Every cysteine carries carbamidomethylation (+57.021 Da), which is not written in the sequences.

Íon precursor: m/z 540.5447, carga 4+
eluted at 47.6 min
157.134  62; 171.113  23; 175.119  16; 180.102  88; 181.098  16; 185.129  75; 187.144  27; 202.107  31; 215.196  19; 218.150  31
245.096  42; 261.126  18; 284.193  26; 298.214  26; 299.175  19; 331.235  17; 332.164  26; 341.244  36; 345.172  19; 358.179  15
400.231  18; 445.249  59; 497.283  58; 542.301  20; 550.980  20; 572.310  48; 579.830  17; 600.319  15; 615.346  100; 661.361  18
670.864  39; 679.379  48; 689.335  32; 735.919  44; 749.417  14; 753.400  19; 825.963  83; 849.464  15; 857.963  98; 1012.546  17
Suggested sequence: IALM(+15.99)PM(+15.99)LQAEEDRKAVLAK (confidence 99%)
PTMs: oxidation on M4 and oxidation on M6; Elemental formula: C93H163N25O29S2; Theoretical neutral mass: 2158.1490 Da; Cleavages seen: 10 of 18; Protein match: NADH dehydrogenase [ubiquinone] 1 alpha subcomplex subunit 13 (Esi_0035_0036, D7FYS9); Location: 74-92; Species: Ectocarpus siliculosus; Precursor neutral mass: 2158.150 Da; Stretches of unproven order: I1-A2, E10-V16, A18-K19
Identified fragments: 615.35 -> y11++, 857.96 -> y15++, 825.96 -> y15-CH4SO++, 185.13 -> b2, 157.13 -> a2, 445.25 -> b4, 572.31 -> y15+++, 679.38 -> y12++, 735.92 -> y13++, 245.10 -> M(+15.99)P internal, 670.86 -> y12-NH3++, 689.34 -> b6, 218.15 -> y2, 298.21 -> b3, 332.16 -> ALM(+15.99) internal, 171.11 -> AV internal, 542.30 -> b5, 400.23 -> DRK internal, 261.13 -> LM(+15.99) internal, 331.24 -> y3, 579.83 -> y10++, 358.18 -> LM(+15.99)P internal

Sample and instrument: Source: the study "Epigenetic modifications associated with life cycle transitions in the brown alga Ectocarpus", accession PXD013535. Species: Ectocarpus siliculosus. Sample conditions: strain: Ec32; material: histones from isolated nuclei; extract: acid-extracted histones, SDS-PAGE gel band, protease digest. The sample was digested using trypsin. Measured on Q Exactive HF-X (HCD).